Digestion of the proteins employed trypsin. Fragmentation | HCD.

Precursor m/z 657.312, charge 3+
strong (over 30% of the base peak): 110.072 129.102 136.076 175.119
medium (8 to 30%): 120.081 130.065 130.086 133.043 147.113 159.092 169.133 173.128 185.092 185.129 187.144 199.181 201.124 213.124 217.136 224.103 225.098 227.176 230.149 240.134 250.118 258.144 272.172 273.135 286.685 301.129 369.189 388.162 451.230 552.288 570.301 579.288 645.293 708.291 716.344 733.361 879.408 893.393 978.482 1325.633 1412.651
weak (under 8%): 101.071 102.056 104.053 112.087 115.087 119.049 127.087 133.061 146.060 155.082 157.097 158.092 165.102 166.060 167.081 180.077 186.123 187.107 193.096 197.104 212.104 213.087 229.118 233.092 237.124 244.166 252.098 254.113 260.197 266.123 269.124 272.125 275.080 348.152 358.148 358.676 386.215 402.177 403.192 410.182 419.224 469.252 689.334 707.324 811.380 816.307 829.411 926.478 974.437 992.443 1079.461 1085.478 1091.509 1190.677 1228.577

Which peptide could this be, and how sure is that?
(+57.02)-VTYHSPSYVYHQFER (confidence 85%)

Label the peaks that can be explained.
m/z 101.07: Q immonium
m/z 102.06: E immonium
m/z 110.07: H immonium
m/z 112.09: R-NH3 immonium
m/z 120.08: F immonium
m/z 129.10: a1
m/z 136.08: Y immonium
m/z 157.10: b1
m/z 158.09: y1-NH3
m/z 167.08: int SP-H2O
m/z 175.12: y1
m/z 185.09: int SP
m/z 197.10: int HS-CO
m/z 225.10: int HS
m/z 230.15: a2
m/z 240.13: b2-H2O
m/z 254.11: int SPS-H2O
m/z 258.14: b2
m/z 266.12: int HQ
m/z 272.13: int SPS
m/z 273.14: int YH-CO
m/z 301.13: int YH
m/z 348.15: int PSY
m/z 358.68: y5++
m/z 388.16: int YHS
m/z 402.18: int TYH
m/z 403.19: b3-H2O
m/z 451.23: y3
m/z 579.29: y4
m/z 645.29: b5
m/z 716.34: y5
m/z 811.38: b7-H2O
m/z 879.41: y6
m/z 974.44: b8-H2O
m/z 978.48: y7
m/z 992.44: b8
m/z 1091.51: b9
m/z 1228.58: y9
m/z 1325.63: y10
m/z 1412.65: y11

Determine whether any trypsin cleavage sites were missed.
No site was missed.

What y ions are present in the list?
y1, y3, y4, y5, y6, y7, y9, y10 and y11.

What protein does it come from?
Envelope glycoprotein (env, Q60589, Mus musculus), residues 450 to 464; the same sequence is also encoded elsewhere (other genes: 7).